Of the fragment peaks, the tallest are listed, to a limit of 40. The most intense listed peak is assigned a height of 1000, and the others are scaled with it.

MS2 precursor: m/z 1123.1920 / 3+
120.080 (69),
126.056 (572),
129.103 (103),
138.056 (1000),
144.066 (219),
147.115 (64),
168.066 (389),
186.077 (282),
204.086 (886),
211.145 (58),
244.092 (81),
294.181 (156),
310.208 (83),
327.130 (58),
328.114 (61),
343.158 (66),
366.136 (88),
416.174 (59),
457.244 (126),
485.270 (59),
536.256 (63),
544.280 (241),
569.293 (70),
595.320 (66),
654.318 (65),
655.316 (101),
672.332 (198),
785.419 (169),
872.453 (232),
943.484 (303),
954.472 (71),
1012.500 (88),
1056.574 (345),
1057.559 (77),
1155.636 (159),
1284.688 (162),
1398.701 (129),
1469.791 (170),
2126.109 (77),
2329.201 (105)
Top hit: LKNETAANEVLASIQSYFK plus an N-glycan near 1241 Da; its composition is open, fairly confident, 90%
Peak annotations:
* 120.080 = immonium F
* 129.103 = y1-18
* 138.056 = HexNAc fragment oxonium
* 144.066 = HexNAc fragment oxonium
* 147.115 = y1
* 168.066 = HexNAc-2H2O oxonium
* 186.077 = HexNAc-H2O oxonium
* 204.086 = HexNAc oxonium
* 244.092 = internal-NE
* 294.181 = y2
* 343.158 = internal-NEV
* 366.136 = HexHexNAc oxonium
* 457.244 = y3
* 485.270 = b4
* 544.280 = y4
* 569.293 = b5-17
* 654.318 = y5-18
* 655.316 = y5-17
* 672.332 = y5
* 785.419 = y6
* 872.453 = y7
* 943.484 = y8
* 954.472 = b9-17
* 1056.574 = y9
* 1155.636 = y10
* 1284.688 = y11
* 1398.701 = y12
* 1469.791 = y13
* 2126.109 = Y0
* 2329.201 = Y1

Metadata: The sample is from Oryctolagus cuniculus. Pooled seminal plasma was resolved by 1D SDS-PAGE into 5 slices, in-gel trypsin digested, and analysed by nano-LC (C18, 30 min gradient) on a TripleTOF 5600 in data-dependent acquisition for a spectral library. Conditions of this sample: strain: paternal line R; material: seminal plasma; extract: 1D SDS-PAGE gel slices, in-gel trypsin digest. Peptides were produced with trypsin as the protease. Which instrument? TripleTOF 5600.